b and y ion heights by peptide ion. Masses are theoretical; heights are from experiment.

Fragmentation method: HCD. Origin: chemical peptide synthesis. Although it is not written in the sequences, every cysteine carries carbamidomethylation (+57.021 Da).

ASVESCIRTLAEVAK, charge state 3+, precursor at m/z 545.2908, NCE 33
147.113 ... 200 y1
159.076 ... 140 b2
159.113 ... 200 y3^2+
218.150 ... 260 y2
317.218 ... 110 y3
444.269 ... 20 y8^2+
446.261 ... 20 y4
500.811 ... 20 y9^2+
517.298 ... 30 y5
580.826 ... 60 y10^2+
624.342 ... 580 y11^2+
688.864 ... 1000 y12^2+
731.430 ... 30 y7
738.398 ... 460 y13^2+
781.914 ... 180 y14^2+
887.531 ... 20 y8

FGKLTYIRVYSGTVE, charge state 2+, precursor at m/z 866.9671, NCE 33
148.060 ... 210 y1
205.097 ... 70 b2
247.129 ... 270 y2
333.192 ... 310 b3
446.276 ... 680 b4
490.290 ... 30 b8^2+
492.230 ... 20 y5
547.324 ... 120 b5
664.872 ... 40 b11^2+
693.382 ... 90 b12^2+
710.387 ... 100 b6
743.906 ... 230 b13^2+
764.922 ... 50 y13^2+
793.440 ... 100 b14^2+
823.471 ... 30 b7
910.463 ... 190 y8
979.572 ... 90 b8
1023.547 ... 360 y9
1078.641 ... 80 b9
1186.610 ... 460 y10
1241.704 ... 80 b10
1287.658 ... 1000 y11
1385.758 ... 90 b12
1400.742 ... 560 y12
1486.805 ... 100 b13
1585.874 ... 30 b14

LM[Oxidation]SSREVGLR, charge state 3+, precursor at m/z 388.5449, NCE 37
175.119 ... 954 y1
261.127 ... 31 b2
288.203 ... 62 y2
345.224 ... 508 y3
365.222 ... 77 y6^2+
408.738 ... 338 y7^2+
444.293 ... 431 y4
452.254 ... 1000 y8^2+
525.772 ... 123 y9^2+
573.336 ... 461 y5

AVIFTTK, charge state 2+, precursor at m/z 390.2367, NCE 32
147.113 ... 350 y1
171.113 ... 530 b2
248.160 ... 650 y2
305.184 ... 70 y5^2+
349.208 ... 830 y3
496.277 ... 800 y4
609.361 ... 1000 y5
708.429 ... 60 y6

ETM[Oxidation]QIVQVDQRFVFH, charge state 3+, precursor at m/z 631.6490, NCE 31
156.077 ... 850 y1
231.098 ... 50 b2
303.145 ... 350 y2
402.214 ... 30 y3
417.224 ... 390 y6^2+
474.738 ... 110 y7^2+
506.192 ... 30 b4
524.272 ... 160 y8^2+
549.282 ... 60 y4
588.301 ... 430 y9^2+
619.276 ... 20 b5
637.836 ... 1000 y10^2+
694.378 ... 340 y11^2+
705.383 ... 30 y5
758.407 ... 190 y12^2+
831.925 ... 50 y13^2+
833.442 ... 110 y6
948.469 ... 100 y7
1047.537 ... 100 y8
1175.596 ... 60 y9
1274.664 ... 40 y10

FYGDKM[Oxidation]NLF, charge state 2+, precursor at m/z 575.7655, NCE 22
166.086 ... 330 y1
279.170 ... 80 y2
311.139 ... 490 b2
368.160 ... 50 b3
420.700 ... 10 y7^2+
436.684 ... 240 b7^2+
483.187 ... 50 b4
493.226 ... 680 b8^2+
502.231 ... 140 y8^2+
540.249 ... 10 y4
668.344 ... 40 y5
758.318 ... 30 b6
783.371 ... 40 y6
840.392 ... 1000 y7
872.361 ... 310 b7
985.445 ... 240 b8
1003.455 ... 120 y8

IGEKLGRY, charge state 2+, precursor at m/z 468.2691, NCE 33
171.113 ... 200 b2
182.081 ... 360 y1
300.155 ... 50 b3
318.695 ... 250 y5^2+
377.732 ... 60 b7^2+
383.216 ... 80 y6^2+
395.204 ... 510 y3
411.727 ... 800 y7^2+
428.250 ... 90 b4
508.288 ... 930 y4
541.334 ... 30 b5
636.383 ... 620 y5
765.425 ... 220 y6
822.447 ... 1000 y7

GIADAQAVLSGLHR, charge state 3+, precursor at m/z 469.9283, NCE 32
171.113 ... 320 b2
175.119 ... 160 y1
242.150 ... 50 b3
285.161 ... 30 y5^2+
312.178 ... 100 y2
341.703 ... 40 y6^2+
357.177 ... 40 b4
391.238 ... 20 y7^2+
425.262 ... 40 y3
426.756 ... 30 y8^2+
428.214 ... 30 b5
482.283 ... 380 y4
490.785 ... 30 y9^2+
526.304 ... 50 y10^2+
556.273 ... 80 b6
569.315 ... 740 y5
583.817 ... 40 y11^2+
619.336 ... 70 y12^2+
627.310 ... 30 b7
682.399 ... 1000 y6
781.468 ... 640 y7
852.505 ... 670 y8
980.564 ... 80 y9
1051.601 ... 20 y10

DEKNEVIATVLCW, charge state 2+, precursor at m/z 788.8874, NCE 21
205.097 ... 190 y1
365.128 ... 1000 y2
478.212 ... 380 y3
500.751 ... 30 b9^2+
550.285 ... 120 b10^2+
577.280 ... 170 y4
606.827 ... 190 b11^2+
616.257 ... 70 b5
666.853 ... 20 y11^2+
678.328 ... 270 y5
686.842 ... 190 b12^2+
715.326 ... 280 b6
731.374 ... 20 y12^2+
749.365 ... 450 y6
828.410 ... 540 b7
862.449 ... 240 y7
899.447 ... 270 b8
961.518 ... 30 y8
1000.495 ... 190 b9
1099.563 ... 260 b10
1212.647 ... 370 b11
1372.678 ... 60 b12

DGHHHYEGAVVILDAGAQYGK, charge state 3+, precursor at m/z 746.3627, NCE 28
147.113 ... 30 y1
204.134 ... 50 y2
367.198 ... 100 y3
438.673 ... 20 b7^2+
447.173 ... 10 b4
467.184 ... 90 b8^2+
495.256 ... 50 y4
502.702 ... 720 b9^2+
552.236 ... 1000 b10^2+
566.293 ... 50 y5
584.232 ... 20 b5
601.771 ... 730 b11^2+
623.315 ... 230 y6
658.313 ... 210 b12^2+
694.352 ... 210 y7
714.855 ... 50 b13^2+
772.368 ... 100 b14^2+
807.887 ... 30 b15^2+
809.379 ... 550 y8
836.397 ... 30 b16^2+
922.463 ... 490 y9
1004.397 ... 160 b9
1035.547 ... 270 y10
1103.465 ... 150 b10
1134.615 ... 120 y11
1202.534 ... 140 b11
1233.684 ... 10 y12
1315.618 ... 40 b12

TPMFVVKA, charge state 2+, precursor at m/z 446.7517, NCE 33
199.108 ... 411 b2
218.150 ... 1000 y2
317.218 ... 433 y3
330.148 ... 211 b3
396.228 ... 878 y7^2+
402.228 ... 211 b7^2+
416.287 ... 256 y4
477.217 ... 222 b4
563.355 ... 911 y5
576.285 ... 311 b5
694.396 ... 645 y6
791.448 ... 133 y7

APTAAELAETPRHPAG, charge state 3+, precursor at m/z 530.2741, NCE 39
147.076 ... 30 y2
169.097 ... 680 b2
244.129 ... 1000 y3
270.145 ... 270 b3
317.675 ... 60 y6^2+
341.182 ... 170 b4
368.198 ... 50 y7^2+
381.188 ... 90 y4
412.219 ... 30 b5
432.720 ... 20 y8^2+
468.238 ... 160 y9^2+
524.780 ... 80 y10^2+
537.289 ... 70 y5
541.262 ... 70 b6
589.302 ... 80 y11^2+
624.820 ... 40 y12^2+
634.342 ... 760 y6
654.346 ... 60 b7
660.339 ... 60 y13^2+
673.347 ... 10 b13^2+
710.863 ... 30 y14^2+
725.383 ... 10 b8
735.390 ... 390 y7
864.432 ... 450 y8
935.469 ... 690 y9
1048.553 ... 290 y10
1177.596 ... 160 y11
1248.633 ... 60 y12
1319.670 ... 20 y13